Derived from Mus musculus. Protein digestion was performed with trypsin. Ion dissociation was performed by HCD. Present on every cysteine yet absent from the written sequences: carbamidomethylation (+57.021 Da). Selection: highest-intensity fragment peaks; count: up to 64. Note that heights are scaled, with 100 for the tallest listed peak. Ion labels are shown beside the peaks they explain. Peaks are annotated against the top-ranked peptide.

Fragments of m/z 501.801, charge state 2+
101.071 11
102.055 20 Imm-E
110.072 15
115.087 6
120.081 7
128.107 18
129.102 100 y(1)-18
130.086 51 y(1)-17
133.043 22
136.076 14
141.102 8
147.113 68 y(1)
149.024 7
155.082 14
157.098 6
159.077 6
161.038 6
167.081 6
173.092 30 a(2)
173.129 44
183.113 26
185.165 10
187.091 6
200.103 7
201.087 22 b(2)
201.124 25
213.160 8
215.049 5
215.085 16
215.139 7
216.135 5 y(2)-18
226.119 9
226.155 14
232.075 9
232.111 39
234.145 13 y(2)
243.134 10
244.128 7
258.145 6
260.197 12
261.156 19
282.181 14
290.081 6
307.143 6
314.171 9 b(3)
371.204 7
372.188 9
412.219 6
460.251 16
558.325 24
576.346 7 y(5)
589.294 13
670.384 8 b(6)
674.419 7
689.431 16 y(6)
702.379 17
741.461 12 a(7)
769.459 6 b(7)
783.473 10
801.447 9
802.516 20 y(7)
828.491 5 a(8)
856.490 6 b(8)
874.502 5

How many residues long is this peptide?
Number of residues: 9.

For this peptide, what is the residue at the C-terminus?
Lysine, i.e. K.

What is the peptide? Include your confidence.
AELLRSVSK
Probability: 99%

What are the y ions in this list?
y1, y2, y5, y6 and y7.

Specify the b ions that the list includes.
b2, b3, b6, b7 and b8.